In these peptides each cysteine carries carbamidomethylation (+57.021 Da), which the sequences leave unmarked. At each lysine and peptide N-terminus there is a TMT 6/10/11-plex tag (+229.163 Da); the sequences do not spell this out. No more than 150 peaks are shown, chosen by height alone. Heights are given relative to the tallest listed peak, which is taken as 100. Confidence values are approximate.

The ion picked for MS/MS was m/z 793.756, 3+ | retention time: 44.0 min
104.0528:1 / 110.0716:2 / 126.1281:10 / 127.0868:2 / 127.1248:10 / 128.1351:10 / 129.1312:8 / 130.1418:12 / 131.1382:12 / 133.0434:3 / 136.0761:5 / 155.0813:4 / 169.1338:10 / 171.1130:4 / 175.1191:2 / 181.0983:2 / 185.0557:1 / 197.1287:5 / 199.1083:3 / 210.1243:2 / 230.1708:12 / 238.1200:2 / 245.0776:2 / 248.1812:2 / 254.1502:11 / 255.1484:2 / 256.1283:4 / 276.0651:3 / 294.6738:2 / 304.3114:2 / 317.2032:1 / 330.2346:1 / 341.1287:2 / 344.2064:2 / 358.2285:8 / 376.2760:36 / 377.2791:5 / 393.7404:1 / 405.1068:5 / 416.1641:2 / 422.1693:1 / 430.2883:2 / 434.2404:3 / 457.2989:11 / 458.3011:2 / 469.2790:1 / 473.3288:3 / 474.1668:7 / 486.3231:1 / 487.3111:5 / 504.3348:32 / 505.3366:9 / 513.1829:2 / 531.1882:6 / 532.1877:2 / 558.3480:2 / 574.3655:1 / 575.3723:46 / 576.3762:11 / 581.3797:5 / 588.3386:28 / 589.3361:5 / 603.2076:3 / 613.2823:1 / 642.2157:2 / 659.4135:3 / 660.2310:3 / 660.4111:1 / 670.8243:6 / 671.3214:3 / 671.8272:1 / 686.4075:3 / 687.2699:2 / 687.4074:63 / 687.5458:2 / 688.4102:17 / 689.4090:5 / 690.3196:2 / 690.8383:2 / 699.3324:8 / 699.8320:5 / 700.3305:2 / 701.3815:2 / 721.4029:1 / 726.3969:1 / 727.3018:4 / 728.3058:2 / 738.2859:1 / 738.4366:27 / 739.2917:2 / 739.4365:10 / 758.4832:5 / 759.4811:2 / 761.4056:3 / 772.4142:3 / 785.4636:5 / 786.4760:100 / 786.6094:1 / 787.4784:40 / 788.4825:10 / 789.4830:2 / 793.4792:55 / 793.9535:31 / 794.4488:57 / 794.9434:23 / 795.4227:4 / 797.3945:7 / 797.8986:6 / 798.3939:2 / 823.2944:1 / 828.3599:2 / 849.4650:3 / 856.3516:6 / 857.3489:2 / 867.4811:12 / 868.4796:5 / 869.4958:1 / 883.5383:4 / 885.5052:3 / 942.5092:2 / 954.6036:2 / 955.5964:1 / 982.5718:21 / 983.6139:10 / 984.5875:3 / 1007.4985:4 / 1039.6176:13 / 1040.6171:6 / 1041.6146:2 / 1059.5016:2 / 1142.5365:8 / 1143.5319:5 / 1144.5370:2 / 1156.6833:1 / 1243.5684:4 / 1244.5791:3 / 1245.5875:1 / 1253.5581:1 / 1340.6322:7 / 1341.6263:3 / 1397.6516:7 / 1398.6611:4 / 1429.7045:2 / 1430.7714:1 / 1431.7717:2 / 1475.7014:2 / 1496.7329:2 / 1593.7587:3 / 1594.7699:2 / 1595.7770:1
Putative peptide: QVMVVPVGPTCDEYAQK 0.99
PTMs: only the fixed ones; Chemical formula: C99[13C]8H173N23[15N]2O31S2; Monoisotopic mass: 2378.2380 Da; Residues the ladder does not order: P9-T10, C11-D12
Peak identities:
376.2760 → y1
504.3348 → y2
575.3723 → y3
738.4366 → y4
867.4811 → y5
434.2404 → y5²⁺
1142.5365 → y7
1340.6322 → y9
670.8243 → y9²⁺
1397.6516 → y10
699.3324 → y10²⁺
1496.7329 → y11
797.3945 → y12²⁺
358.2285 → b1
457.2989 → b2
588.3386 → b3
687.4074 → b4
786.4760 → b5
883.5383 → b6
1039.6176 → b8
486.3231 → y2-H2O
487.3111 → y2-NH3
558.3480 → y3-NH3
721.4029 → y4-NH3
849.4650 → y5-H2O
690.3196 → y10-H2O²⁺
330.2346 → a1
659.4135 → a4
758.4832 → a5
127.0868 → GP-CO internal
155.0813 → GP internal
169.1338 → VP-CO internal
171.1130 → PT-CO internal
181.0983 → PT-H2O internal
197.1287 → VP internal
199.1083 → PT internal
238.1200 → GPT-H2O internal
245.0776 → DE internal
254.1502 → PVG internal
256.1283 → GPT internal
276.0651 → CD internal
405.1068 → CDE internal
474.1668 → PTCD internal
603.2076 → PTCDE internal
104.0528 → imm. M
133.0434 → imm. C(cam)
136.0761 → imm. Y
230.1708 → whole tag
126.1281 → reporter
127.1248 → reporter
128.1351 → reporter
129.1312 → reporter
130.1418 → reporter
131.1382 → reporter
377.2791 → y1 13C
458.3011 → b2 13C
505.3366 → y2 13C
576.3762 → y3 13C
660.4111 → a4 13C
671.3214 → y9²⁺ 13C
671.8272 → y9²⁺ 13C2
688.4102 → b4 13C
689.4090 → b4 13C2
699.8320 → y10²⁺ 13C
700.3305 → y10²⁺ 13C2
739.4365 → y4 13C
759.4811 → a5 13C
787.4784 → b5 13C
788.4825 → b5 13C2
789.4830 → b5 13C3
797.8986 → y12²⁺ 13C
798.3939 → y12²⁺ 13C2
868.4796 → y5 13C
1040.6171 → b8 13C
1041.6146 → b8 13C2
1143.5319 → y7 13C
1144.5370 → y7 13C2
1341.6263 → y9 13C
1398.6611 → y10 13C

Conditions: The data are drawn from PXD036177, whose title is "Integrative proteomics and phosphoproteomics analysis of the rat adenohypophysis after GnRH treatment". The sample was sourced from Rattus norvegicus. Experimental condition: material: adenohypophysis; multiplexed conditions: negative control and GnRH (gonadorelin) treated. Protein digestion was performed with trypsin. Recorded with HCD fragmentation (instrument: Q Exactive HF).